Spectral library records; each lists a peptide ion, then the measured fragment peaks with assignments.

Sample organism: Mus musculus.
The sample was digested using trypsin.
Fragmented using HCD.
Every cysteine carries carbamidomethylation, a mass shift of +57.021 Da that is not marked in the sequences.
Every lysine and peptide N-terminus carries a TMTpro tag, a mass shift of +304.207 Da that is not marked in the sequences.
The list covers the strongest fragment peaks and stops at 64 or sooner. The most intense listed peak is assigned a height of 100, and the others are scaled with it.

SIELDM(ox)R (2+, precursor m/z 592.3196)
  147.076; 1.28
  150.058; 3.65
  158.092; 1.62 = y1-NH3
  175.119; 4.47 = y1
  213.087; 1.12
  216.097; 1.26
  221.095; 2.65
  230.170; 1.73
  241.129; 1.71
  244.129; 6.32
  258.156; 40.53 = y2-CH4SO
  305.214; 1.47 = whole tag
  322.154; 20.80 = y2
  368.693; 1.86
  392.246; 2.10 = b1
  397.204; 3.50
  446.738; 1.98
  451.319; 2.81
  468.259; 1.03
  486.265; 1.42 = y4-CH4SO
  492.280; 1.33
  493.283; 2.87
  505.295; 1.44
  505.330; 2.14 = b2
  546.807; 1.03
  550.264; 1.59 = y4
  551.316; 1.39
  560.320; 100.00 = prec-CH4SO++
  564.357; 1.80
  581.326; 1.68
  583.315; 2.32 = prec-H2O++
  584.808; 1.21
  634.372; 7.64 = b3
  665.341; 2.84
  667.354; 1.75
  668.357; 3.05
  673.384; 1.49
  736.378; 2.99
  747.456; 3.31 = b4
  793.400; 24.91
  819.395; 1.37
  834.490; 2.15 = a5
  837.409; 1.13
  841.474; 2.19
  862.483; 45.34 = b5
  864.477; 1.53
  880.434; 1.52
  892.469; 5.16
  940.542; 3.17
  945.517; 1.15 = b6-CH4SO
  958.496; 5.06
  959.496; 12.70
  961.505; 4.71
  962.505; 6.44
  963.510; 7.64
  988.495; 1.08
  1006.541; 2.27
  1022.493; 2.01
  1023.495; 5.26
  1023.579; 1.03
  1025.503; 2.88
  1026.504; 3.24
  1028.513; 3.46
Probability: 98%

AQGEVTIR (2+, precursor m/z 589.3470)
  158.092; 3.85 = y1-NH3
  175.119; 21.93 = y1
  180.113; 1.50
  187.144; 1.39
  210.160; 1.79
  215.138; 1.81
  228.117; 1.40
  230.170; 2.43
  232.177; 1.99
  233.180; 3.66
  271.176; 2.16 = y2-NH3
  288.204; 1.27 = y2
  305.215; 3.02 = whole tag
  345.224; 2.38
  372.224; 1.78 = y3-NH3
  376.251; 8.12 = b1
  389.250; 1.35 = y3
  395.224; 1.40
  436.743; 2.33
  445.748; 2.24
  451.320; 5.25
  488.319; 8.42 = y4
  489.336; 2.22
  504.310; 3.16 = b2
  508.341; 2.84
  559.308; 1.45
  561.334; 3.18 = b3
  565.364; 1.34
  567.333; 3.78
  580.339; 7.26 = prec-H2O++
  617.392; 1.96
  645.400; 1.40
  662.378; 1.44 = a4
  674.382; 1.98 = y6
  690.373; 12.59 = b4
  789.442; 6.97 = b5
  792.405; 1.28
  802.441; 6.65 = y7
  805.422; 1.54
  833.468; 3.95
  846.462; 1.25
  872.480; 3.78 = b6-H2O
  873.476; 4.32
  879.438; 2.29
  890.490; 6.52 = b6
  932.538; 1.50
  940.503; 1.36
  945.511; 5.84
  948.521; 3.98
  985.564; 3.09 = b7-H2O
  998.530; 1.58
  999.526; 7.96
  1002.533; 1.27
  1003.578; 5.58 = b7
  1005.544; 1.38
  1015.552; 9.23
  1016.453; 1.33
  1016.549; 65.84
  1017.549; 100.00
  1020.557; 23.50
  1022.566; 24.12
  1045.548; 4.97
  1046.547; 7.80
  1121.564; 1.56
Probability: 99%

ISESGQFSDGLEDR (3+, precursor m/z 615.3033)
  120.081; 80.66 = imm. F
  145.061; 9.19 = int. SG
  157.133; 3.31
  158.092; 3.67 = y1-NH3
  162.087; 6.59
  169.060; 3.43
  175.119; 26.61 = y1
  181.061; 3.47
  186.087; 15.23 = int. GQ
  199.071; 6.16 = int. SE-H2O
  207.113; 5.18 = int. FS-CO
  217.081; 2.94 = int. SE
  231.113; 7.84
  235.107; 3.86 = int. FS
  260.087; 3.02 = int. SDG
  273.119; 11.83 = y2-NH3
  286.103; 4.68
  288.134; 5.43
  290.146; 15.21 = y2
  308.685; 3.35
  343.196; 2.98
  352.201; 10.98
  380.711; 11.08
  384.151; 2.79
  389.225; 3.47
  390.303; 5.71 = a1
  405.194; 3.93
  418.298; 36.50 = b1
  419.188; 12.61 = y3
  444.740; 2.43
  487.320; 8.63 = b2-H2O
  500.282; 3.17
  505.331; 19.02 = b2
  524.738; 5.03 = y9-H2O++
  527.280; 5.47
  532.272; 5.04 = y4
  583.314; 3.05
  589.293; 67.09 = y5
  597.366; 3.23
  606.378; 6.44 = a3
  633.371; 3.21
  634.373; 57.86 = b3
  693.409; 3.72 = a4
  703.394; 6.73 = b4-H2O
  704.320; 43.04 = y6
  721.405; 39.87 = b4
  760.416; 6.12 = b5-H2O
  773.342; 7.03 = y7-H2O
  778.426; 28.22 = b5
  791.352; 100.00 = y7
  795.453; 7.20
  829.455; 3.69
  878.489; 10.03 = a6
  888.473; 3.52 = b6-H2O
  905.482; 2.51
  906.484; 60.60 = b6
  916.488; 3.06
  920.410; 7.75 = y8-H2O
  938.420; 70.75 = y8
  1049.452; 5.47 = y9-NH3
  1053.549; 2.62 = b7
  1066.480; 3.52 = y9
  1106.475; 3.95 = y10-NH3
  1123.497; 4.32 = y10
Probability: 99%